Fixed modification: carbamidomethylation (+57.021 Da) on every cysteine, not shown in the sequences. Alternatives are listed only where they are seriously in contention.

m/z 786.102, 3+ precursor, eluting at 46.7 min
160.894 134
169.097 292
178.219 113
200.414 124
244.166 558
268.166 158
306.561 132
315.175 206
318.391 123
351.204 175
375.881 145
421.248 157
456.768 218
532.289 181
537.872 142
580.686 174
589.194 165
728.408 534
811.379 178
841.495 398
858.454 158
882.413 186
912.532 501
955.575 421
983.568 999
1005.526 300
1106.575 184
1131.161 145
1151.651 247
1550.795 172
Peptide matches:
1. RLDFPVLAAPAVTFGDITEVPK - 0.99
Calculated monoisotopic mass: 2355.2838 Da
Share of listed intensity explained: 72%
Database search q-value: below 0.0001
Precursor neutral mass: 2355.284 Da
Ion assignments: 169.097 = int AP; 244.166 = y2; 268.166 = int PAV; 315.175 = b5²⁺; 421.248 = b7²⁺; 456.768 = b8²⁺; 532.289 = b4; 728.408 = b6; 841.495 = b7; 858.454 = y8; 912.532 = b8; 955.575 = a9; 983.568 = b9; 1005.526 = y9; 1106.575 = y10; 1151.651 = b11

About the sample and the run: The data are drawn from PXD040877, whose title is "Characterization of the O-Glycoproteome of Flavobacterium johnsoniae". Derived from Flavobacterium johnsoniae UW101. Conditions of this sample: strain: UW101; extract: SDS-PAGE gel bands, trypsin digest. The proteins had been digested by trypsin. MS/MS acquired on Orbitrap Fusion Lumos.